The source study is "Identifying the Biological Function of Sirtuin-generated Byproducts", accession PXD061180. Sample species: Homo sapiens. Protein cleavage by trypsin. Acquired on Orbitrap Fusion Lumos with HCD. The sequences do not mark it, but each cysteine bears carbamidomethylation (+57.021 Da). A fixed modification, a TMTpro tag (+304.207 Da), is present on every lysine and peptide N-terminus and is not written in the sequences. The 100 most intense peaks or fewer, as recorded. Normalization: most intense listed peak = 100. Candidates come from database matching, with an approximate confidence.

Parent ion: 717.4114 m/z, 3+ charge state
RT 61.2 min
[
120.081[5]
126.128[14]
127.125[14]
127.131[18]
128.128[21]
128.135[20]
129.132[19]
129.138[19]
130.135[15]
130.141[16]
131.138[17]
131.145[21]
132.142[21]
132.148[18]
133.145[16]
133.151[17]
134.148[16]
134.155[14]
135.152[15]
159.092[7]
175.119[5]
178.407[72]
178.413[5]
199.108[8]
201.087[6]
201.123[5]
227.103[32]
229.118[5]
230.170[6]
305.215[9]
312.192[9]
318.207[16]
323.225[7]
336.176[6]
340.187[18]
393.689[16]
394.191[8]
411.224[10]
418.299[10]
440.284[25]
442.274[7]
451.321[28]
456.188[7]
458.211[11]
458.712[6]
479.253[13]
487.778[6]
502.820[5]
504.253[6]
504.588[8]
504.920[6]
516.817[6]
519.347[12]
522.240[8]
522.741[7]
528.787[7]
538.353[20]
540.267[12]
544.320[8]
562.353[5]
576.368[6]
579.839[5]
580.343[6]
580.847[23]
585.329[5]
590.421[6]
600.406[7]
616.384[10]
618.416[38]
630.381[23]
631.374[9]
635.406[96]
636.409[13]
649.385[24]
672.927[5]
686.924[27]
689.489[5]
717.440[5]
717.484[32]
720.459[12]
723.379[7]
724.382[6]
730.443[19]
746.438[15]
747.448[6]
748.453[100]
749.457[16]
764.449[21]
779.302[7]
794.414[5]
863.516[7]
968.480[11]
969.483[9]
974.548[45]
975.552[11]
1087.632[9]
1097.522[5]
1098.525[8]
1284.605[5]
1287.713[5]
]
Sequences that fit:
1. GLSSVPEIAEVEPSK 0.99
Monoisotopic mass: 2149.2127 Da; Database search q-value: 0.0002; Source protein: Microtubule-associated protein 2 (MAP2, P11137); Protein positions: 1018-1032
Annotated peaks:
  451.321 y1
  538.353 y2
  635.406 y3
  318.207 y3++
  764.449 y4
  863.516 y5
  562.353 b3
  649.385 b4
  748.453 b5
  974.548 b7
  1087.632 b8
  1287.713 b10
  746.438 y4-H2O
  487.778 y6-H2O++
  579.839 y8-H2O++
  631.374 b4-H2O
  730.443 b5-H2O
  720.459 a5
  340.187 internal-PEI
  411.224 internal-PEIA
  540.267 internal-PEIAE
  305.215 tag ion
  126.128 reporter
  127.125 reporter
  127.131 reporter
  128.128 reporter
  128.135 reporter
  129.132 reporter
  129.138 reporter
  130.135 reporter
  130.141 reporter
  131.138 reporter
  131.145 reporter
  132.142 reporter
  132.148 reporter
  133.145 reporter
  133.151 reporter
  134.148 reporter
  134.155 reporter
  135.152 reporter
  580.343 y8-H2O++ isotope
  636.409 y3 isotope
  749.457 b5 isotope
  975.552 b7 isotope